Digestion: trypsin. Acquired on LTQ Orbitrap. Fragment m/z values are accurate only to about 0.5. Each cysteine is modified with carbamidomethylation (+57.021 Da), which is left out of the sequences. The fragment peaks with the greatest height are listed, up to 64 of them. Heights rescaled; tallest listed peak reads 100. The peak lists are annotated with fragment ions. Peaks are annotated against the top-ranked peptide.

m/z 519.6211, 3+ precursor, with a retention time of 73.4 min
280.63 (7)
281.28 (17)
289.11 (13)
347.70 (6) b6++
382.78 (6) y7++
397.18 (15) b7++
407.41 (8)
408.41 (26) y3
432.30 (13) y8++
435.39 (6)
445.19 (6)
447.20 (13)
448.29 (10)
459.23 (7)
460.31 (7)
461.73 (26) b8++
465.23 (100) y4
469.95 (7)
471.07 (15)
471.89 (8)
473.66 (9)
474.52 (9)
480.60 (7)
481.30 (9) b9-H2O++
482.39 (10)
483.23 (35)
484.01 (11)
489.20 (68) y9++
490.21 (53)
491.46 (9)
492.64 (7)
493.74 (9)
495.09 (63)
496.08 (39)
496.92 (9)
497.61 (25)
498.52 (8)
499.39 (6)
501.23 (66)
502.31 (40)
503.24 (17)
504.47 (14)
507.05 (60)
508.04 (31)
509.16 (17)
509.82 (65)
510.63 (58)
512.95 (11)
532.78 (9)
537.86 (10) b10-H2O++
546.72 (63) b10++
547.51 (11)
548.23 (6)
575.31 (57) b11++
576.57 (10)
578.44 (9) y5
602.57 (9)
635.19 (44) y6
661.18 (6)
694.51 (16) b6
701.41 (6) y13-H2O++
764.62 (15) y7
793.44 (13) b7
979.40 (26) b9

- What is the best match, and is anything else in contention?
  {"HQVDTIVEGIGLNR[Label:13C(6)]": 0.99}